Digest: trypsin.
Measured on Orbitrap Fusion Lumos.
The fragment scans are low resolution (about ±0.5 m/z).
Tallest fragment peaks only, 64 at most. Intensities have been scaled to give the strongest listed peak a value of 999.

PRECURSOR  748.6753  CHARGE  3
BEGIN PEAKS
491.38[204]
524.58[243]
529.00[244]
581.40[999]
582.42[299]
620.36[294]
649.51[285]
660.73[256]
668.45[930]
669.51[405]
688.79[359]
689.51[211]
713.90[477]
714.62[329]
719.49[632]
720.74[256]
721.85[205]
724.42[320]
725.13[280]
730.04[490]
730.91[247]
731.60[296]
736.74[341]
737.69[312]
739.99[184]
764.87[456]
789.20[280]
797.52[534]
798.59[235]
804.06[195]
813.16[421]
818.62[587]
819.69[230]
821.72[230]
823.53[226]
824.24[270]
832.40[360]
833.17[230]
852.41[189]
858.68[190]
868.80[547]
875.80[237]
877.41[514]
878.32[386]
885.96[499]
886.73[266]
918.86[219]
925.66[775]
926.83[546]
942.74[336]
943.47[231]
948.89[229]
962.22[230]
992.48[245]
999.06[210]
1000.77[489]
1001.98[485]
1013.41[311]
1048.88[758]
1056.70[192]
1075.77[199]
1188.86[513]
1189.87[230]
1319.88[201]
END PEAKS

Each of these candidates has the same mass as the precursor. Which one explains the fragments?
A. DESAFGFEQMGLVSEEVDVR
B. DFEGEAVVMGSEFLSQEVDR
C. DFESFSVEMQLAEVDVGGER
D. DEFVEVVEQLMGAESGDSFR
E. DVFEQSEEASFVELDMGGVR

Choice D, DEFVEVVEQLMGAESGDSFR. Per candidate, the matched b and y ions number 3 for A, 3 for B, 2 for C, 20 for D and 3 for E.

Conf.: very strong, 99%
Ion assignments:
- y5, 581.40
- y6, 668.45
- y7, 797.52
- y9, 925.66
- y10++, 529.00
- y12++, 649.51
- y13++, 713.90
- y15++, 813.16
- y16++, 877.41
- y18++, 1000.77
- b4, 491.38
- b5, 620.36
- b6, 719.49
- b7, 818.62
- b9, 1075.77
- b10, 1188.86
- b11, 1319.88
- b11++, 660.73
- b13++, 724.42
- b14++, 789.20
- b15++, 832.40
- b18++, 962.22
- y15-H2O++, 804.06
- b15-H2O++, 823.53
- b17++ or y17-NH3++, 918.86
- y5 M+1, 582.42
- y6 M+1, 669.51
- y7 M+1, 798.59
- b7 M+1, 819.69
- y9 M+1, 926.83
- b10 M+1, 1189.87